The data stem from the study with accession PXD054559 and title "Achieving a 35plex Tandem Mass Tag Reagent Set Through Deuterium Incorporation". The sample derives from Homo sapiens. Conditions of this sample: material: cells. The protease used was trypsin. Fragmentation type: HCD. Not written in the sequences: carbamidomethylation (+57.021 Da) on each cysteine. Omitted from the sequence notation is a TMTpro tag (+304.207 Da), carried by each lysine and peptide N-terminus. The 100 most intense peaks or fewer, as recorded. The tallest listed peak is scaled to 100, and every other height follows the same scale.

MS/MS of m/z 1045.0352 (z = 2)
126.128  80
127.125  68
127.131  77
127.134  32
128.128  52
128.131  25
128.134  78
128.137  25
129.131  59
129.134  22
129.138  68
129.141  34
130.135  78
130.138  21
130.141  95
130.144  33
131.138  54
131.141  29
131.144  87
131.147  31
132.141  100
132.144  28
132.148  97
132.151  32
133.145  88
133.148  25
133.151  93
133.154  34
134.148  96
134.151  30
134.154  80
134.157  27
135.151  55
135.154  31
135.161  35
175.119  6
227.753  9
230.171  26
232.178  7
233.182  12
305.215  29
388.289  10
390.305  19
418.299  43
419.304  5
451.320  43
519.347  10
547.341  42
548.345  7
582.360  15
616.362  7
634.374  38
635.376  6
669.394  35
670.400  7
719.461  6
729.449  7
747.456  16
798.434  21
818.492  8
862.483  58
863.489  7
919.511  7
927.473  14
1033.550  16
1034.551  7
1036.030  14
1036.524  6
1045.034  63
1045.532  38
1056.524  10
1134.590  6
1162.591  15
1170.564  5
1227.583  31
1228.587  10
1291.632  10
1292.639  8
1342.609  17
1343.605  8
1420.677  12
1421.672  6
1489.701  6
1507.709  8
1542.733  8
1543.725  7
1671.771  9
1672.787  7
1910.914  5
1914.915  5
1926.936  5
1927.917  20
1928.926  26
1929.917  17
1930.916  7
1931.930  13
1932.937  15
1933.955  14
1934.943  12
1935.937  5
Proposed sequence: LESIDGNEEESMK (99%)
Elemental formula: C75[13C]14H147N17[15N]4O33S | Cleavages seen: 12 of 12 | Source protein: Gem-associated protein 5 (GEMIN5, Q8TEQ6) | Protein's organism: Homo sapiens | Measured neutral mass: 2088.056 Da
Peaks accounted for: [(126.128, "reporter ion"), (127.125, "reporter ion"), (127.131, "reporter ion"), (127.134, "reporter ion"), (128.128, "reporter ion"), (128.131, "reporter ion"), (128.134, "reporter ion"), (128.137, "reporter ion"), (129.131, "reporter ion"), (129.134, "reporter ion"), (129.138, "reporter ion"), (129.141, "reporter ion"), (130.135, "reporter ion"), (130.138, "reporter ion"), (130.141, "reporter ion"), (130.144, "reporter ion"), (131.138, "reporter ion"), (131.141, "reporter ion"), (131.144, "reporter ion"), (131.147, "reporter ion"), (132.141, "reporter ion"), (132.144, "reporter ion"), (132.148, "reporter ion"), (132.151, "reporter ion"), (133.145, "reporter ion"), (133.148, "reporter ion"), (133.151, "reporter ion"), (133.154, "reporter ion"), (134.148, "reporter ion"), (134.151, "reporter ion"), (134.154, "reporter ion"), (134.157, "reporter ion"), (135.151, "reporter ion"), (135.154, "reporter ion"), (135.161, "reporter ion"), (305.215, "whole tag"), (390.305, "a(1)"), (418.299, "b(1)"), (419.304, "b(1) isotope"), (451.320, "y(1)"), (519.347, "a(2)"), (547.341, "b(2)"), (548.345, "b(2) isotope"), (582.360, "y(2)"), (616.362, "b(3)-H2O"), (634.374, "b(3)"), (635.376, "b(3) isotope"), (669.394, "y(3)"), (670.400, "y(3) isotope"), (719.461, "a(4)"), (729.449, "b(4)-H2O"), (747.456, "b(4)"), (798.434, "y(4)"), (862.483, "b(5)"), (863.489, "b(5) isotope"), (919.511, "b(6)"), (927.473, "y(5)"), (1033.550, "b(7)"), (1034.551, "b(7) isotope"), (1036.030, "parent-H2O++"), (1036.524, "parent-H2O++ isotope"), (1045.034, "parent++"), (1045.532, "parent++ isotope"), (1056.524, "y(6)"), (1134.590, "a(8)"), (1162.591, "b(8)"), (1170.564, "y(7)"), (1227.583, "y(8)"), (1228.587, "y(8) isotope"), (1291.632, "b(9)"), (1292.639, "b(9) isotope"), (1342.609, "y(9)"), (1343.605, "y(9) isotope"), (1420.677, "b(10)"), (1421.672, "b(10) isotope"), (1489.701, "b(11)-H2O"), (1507.709, "b(11)"), (1542.733, "y(11)"), (1543.725, "y(11) isotope"), (1671.771, "y(12)"), (1672.787, "y(12) isotope")]